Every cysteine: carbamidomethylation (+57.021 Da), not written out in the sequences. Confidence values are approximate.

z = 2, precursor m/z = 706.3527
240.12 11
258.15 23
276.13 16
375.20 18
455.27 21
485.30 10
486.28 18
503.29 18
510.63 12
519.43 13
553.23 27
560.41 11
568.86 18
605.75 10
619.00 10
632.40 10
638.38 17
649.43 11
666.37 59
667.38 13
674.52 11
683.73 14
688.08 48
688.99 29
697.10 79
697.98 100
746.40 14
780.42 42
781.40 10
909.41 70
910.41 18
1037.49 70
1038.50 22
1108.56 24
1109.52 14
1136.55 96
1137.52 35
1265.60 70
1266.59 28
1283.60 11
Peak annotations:
258.15  y2-H2O+
276.13  y2+
375.20  y3+
455.27  b9++
485.30  y4-H2O+ or y8-H2O++
486.28  y4-NH3+
503.29  y4+
519.43  b10++
553.23  b6+
568.86  b11++
632.40  y5+
638.38  a7+
666.37  b7+
667.38  b7+ isotope
697.10  parent-H2O++
746.40  y6+
780.42  b8+
781.40  b8+ isotope
909.41  b9+
910.41  b9+ isotope
1037.49  b10+
1038.50  b10+ isotope
1108.56  a11+
1136.55  b11+
1137.52  b11+ isotope
1265.60  b12+
1266.59  b12+ isotope
Proposed peptides:
  RGGD[-18.0106]GQINEQVEK (80%)

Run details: Experimental condition: run type: standard; material: synthetic tryptic peptide pool. Instrument used: Orbitrap Fusion ETD. Fragmentation used: CID. Fragments were measured at unit resolution, so match them within 0.5 m/z. These are synthetic peptides, not a digest.